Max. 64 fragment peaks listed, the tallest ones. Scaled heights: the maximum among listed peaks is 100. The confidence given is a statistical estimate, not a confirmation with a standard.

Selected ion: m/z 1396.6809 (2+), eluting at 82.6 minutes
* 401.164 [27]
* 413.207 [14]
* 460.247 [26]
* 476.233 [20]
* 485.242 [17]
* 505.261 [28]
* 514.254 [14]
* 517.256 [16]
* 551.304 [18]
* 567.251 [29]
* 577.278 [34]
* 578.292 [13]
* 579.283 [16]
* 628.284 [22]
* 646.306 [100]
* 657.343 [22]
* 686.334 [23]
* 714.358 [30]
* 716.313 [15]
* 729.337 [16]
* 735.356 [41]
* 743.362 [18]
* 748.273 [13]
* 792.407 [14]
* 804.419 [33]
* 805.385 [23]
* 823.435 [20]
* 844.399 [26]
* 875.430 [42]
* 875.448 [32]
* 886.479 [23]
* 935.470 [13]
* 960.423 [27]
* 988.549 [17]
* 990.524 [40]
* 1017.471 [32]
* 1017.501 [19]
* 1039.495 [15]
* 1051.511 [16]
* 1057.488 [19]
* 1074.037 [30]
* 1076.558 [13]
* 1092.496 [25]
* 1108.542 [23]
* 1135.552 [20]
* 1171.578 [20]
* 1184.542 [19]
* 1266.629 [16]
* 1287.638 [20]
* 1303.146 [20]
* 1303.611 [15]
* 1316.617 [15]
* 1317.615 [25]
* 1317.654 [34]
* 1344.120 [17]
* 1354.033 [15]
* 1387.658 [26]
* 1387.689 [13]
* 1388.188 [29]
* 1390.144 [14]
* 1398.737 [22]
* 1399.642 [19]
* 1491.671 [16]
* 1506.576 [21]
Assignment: TSETINPTDGSVIC(+71.04)Q(+0.98)VSLAQVTDVDK
Assignment confidence: 0.50
Precursor neutral mass: 2791.347 Da
Fragment annotation:
* 401.164 [27] = b4-H2O
* 413.207 [14] = ?
* 460.247 [26] = ?
* 476.233 [20] = y4
* 485.242 [17] = ?
* 505.261 [28] = ?
* 514.254 [14] = b5-H2O
* 517.256 [16] = ?
* 551.304 [18] = ?
* 567.251 [29] = ?
* 577.278 [34] = y5
* 578.292 [13] = ?
* 579.283 [16] = ?
* 628.284 [22] = b6-H2O
* 646.306 [100] = b6
* 657.343 [22] = ?
* 686.334 [23] = ?
* 714.358 [30] = ?
* 716.313 [15] = ?
* 729.337 [16] = ?
* 735.356 [41] = ?
* 743.362 [18] = b7
* 748.273 [13] = ?
* 792.407 [14] = ?
* 804.419 [33] = y7
* 805.385 [23] = ?
* 823.435 [20] = ?
* 844.399 [26] = b8
* 875.430 [42] = ?
* 875.448 [32] = y8
* 886.479 [23] = ?
* 935.470 [13] = ?
* 960.423 [27] = ?
* 988.549 [17] = y9
* 990.524 [40] = ?
* 1017.471 [32] = ?
* 1017.501 [19] = ?
* 1039.495 [15] = ?
* 1051.511 [16] = ?
* 1057.488 [19] = ?
* 1074.037 [30] = y20^2
* 1076.558 [13] = ?
* 1092.496 [25] = ?
* 1108.542 [23] = ?
* 1135.552 [20] = ?
* 1171.578 [20] = ?
* 1184.542 [19] = b12-H2O
* 1266.629 [16] = ?
* 1287.638 [20] = ?
* 1303.146 [20] = ?
* 1303.611 [15] = ?
* 1316.617 [15] = ?
* 1317.615 [25] = ?
* 1317.654 [34] = ?
* 1344.120 [17] = ?
* 1354.033 [15] = ?
* 1387.658 [26] = ?
* 1387.689 [13] = p-H2O^2
* 1388.188 [29] = p-NH3^2
* 1390.144 [14] = ?
* 1398.737 [22] = ?
* 1399.642 [19] = ?
* 1491.671 [16] = ?
* 1506.576 [21] = ?

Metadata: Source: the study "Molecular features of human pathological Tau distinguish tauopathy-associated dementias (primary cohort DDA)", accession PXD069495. Source organism: Homo sapiens. Experimental condition: material: cerebral cortex; clinical group: Alzheimer disease; extract: sarkosyl-insoluble fraction. Enzyme: trypsin. Which instrument? timsTOF Pro.